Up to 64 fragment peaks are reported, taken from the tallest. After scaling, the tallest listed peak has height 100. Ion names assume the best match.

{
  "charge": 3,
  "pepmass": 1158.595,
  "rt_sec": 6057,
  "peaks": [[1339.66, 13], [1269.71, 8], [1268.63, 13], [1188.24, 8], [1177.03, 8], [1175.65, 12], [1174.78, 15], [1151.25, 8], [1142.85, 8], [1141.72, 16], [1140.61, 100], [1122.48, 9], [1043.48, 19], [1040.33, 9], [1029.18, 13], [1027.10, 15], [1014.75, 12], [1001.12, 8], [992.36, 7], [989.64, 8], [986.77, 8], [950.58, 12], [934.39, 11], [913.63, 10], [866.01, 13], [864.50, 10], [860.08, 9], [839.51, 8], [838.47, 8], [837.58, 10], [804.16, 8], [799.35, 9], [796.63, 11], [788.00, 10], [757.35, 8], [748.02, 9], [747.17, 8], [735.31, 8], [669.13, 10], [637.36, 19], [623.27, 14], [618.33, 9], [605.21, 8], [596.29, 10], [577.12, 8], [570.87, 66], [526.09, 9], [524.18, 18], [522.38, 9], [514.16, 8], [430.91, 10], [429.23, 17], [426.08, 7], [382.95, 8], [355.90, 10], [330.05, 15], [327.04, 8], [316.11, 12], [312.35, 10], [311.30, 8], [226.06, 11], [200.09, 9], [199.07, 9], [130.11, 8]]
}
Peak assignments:
y6+: 747.17
y9+ +PAQ: 1043.48
y9++: 522.38
y10+ +P: 1140.61
y10++: 570.87
y11+ +Q: 1268.63
y12+ +A: 1339.66
y18++: 992.36
b3+ +NSQ: 330.05
b4-NH3+: 426.08
y10+ isotope: 1141.72
y11+ isotope: 1269.71
Rank 1: NSQISPPNSQIPINSQTLSQAQPPAQSQTQQR
Posterior probability: 90%
Competing matches: n/a
PTMs: none | Elemental formula: C144H237N47O53 | Monoisotopic mass: 3472.7295 Da | Explained intensity: 35% | Bond coverage: 7 of 31 | Taxon: Saccharomyces cerevisiae | Measured neutral mass: 3472.763 Da

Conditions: In terms of species, the sample is from Saccharomyces cerevisiae. Enzyme: trypsin. Mass spectrometer: Orbitrap Fusion Lumos. Expect fragment mass errors of up to 0.5 m/z.